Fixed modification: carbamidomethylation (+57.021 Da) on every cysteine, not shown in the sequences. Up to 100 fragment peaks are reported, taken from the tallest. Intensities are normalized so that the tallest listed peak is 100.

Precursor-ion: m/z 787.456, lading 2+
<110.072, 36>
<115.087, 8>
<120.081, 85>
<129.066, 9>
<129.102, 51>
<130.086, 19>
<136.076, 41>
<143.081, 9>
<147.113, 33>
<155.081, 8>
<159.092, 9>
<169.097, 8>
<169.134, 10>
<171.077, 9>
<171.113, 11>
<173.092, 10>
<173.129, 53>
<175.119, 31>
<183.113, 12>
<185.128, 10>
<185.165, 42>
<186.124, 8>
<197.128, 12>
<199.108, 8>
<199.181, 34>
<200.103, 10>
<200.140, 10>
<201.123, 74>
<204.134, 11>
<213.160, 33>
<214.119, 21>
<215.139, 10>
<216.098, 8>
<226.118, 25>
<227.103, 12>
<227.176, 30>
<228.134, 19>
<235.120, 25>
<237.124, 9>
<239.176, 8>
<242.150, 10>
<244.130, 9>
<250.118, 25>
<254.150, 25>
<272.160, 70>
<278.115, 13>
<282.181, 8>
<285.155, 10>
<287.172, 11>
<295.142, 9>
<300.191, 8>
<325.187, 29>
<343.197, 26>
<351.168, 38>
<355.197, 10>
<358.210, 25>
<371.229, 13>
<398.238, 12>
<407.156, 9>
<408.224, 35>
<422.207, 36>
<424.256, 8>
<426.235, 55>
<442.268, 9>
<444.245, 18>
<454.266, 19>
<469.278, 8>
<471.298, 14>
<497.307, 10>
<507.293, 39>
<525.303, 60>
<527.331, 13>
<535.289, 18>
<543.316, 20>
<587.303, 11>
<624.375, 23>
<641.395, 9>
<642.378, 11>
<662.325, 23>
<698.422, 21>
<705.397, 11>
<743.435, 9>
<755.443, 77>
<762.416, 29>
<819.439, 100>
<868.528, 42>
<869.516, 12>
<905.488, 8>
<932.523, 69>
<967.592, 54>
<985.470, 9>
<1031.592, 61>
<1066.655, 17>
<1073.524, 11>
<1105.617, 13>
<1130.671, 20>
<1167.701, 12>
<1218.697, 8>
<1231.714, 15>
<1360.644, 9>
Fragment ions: y1 = 147.113, y3 = 351.168, y4 = 422.207, y5 = 535.289, y7 = 705.397, y8 = 762.416, y9 = 819.439, y10 = 932.523, y11 = 1031.592, y13 = 1231.714, b2 = 201.123, b3 = 272.160, b4 = 343.197, b5 = 444.245, b6 = 543.316, b7 = 642.378, b10 = 869.516, y1-H2O = 129.102, y1-NH3 = 130.086, y3-CH4SO = 287.172, y4-CH4SO = 358.210, y7-CH4SO = 641.395, y8-CH4SO = 698.422, y9-CH4SO = 755.443, y10-CH4SO = 868.528, y11-CH4SO = 967.592, y12-CH4SO = 1066.655, b2-H2O = 183.113, b3-H2O = 254.150, b4-H2O = 325.187, b5-H2O = 426.235, b6-H2O = 525.303, b7-H2O = 624.375, a2 = 173.129, int. AA-CO = 115.087, int. AG = 129.066, int. AA = 143.081, int. AT-H2O = 155.081, int. LG = 171.113, int. AT = 173.092, int. LA = 185.128, int. VL-CO = 185.165, int. LL-CO = 199.181, int. VL = 213.160, int. AAT-H2O = 226.118, int. LL = 227.176, int. LGG = 228.134, int. LAG = 242.150, int. AAT = 244.130, int. TVV-H2O = 282.181, int. LGGG = 285.155, int. TVV = 300.191, int. ATVV = 371.229
Hits: {"SLAATVVLGGGLLAGM(+15.99)K": 0.99}
Modified residues: oxidation on M16; Molecular formula: C69H124N18O21S; Calculated mass: 1572.8909 Da; Protein: Synthesis of cytochrome C oxidase 1 (LOC100229366, H0Z637); Organism: Taeniopygia guttata; Measured neutral mass: 1572.897 Da; Residues the ladder does not order: S1-L2, G11-L12, G15-M16

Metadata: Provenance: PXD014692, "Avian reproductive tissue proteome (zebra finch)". The sample material stems from Taeniopygia guttata. The proteins were cleaved with trypsin. Spectra were recorded on Q Exactive using HCD fragmentation.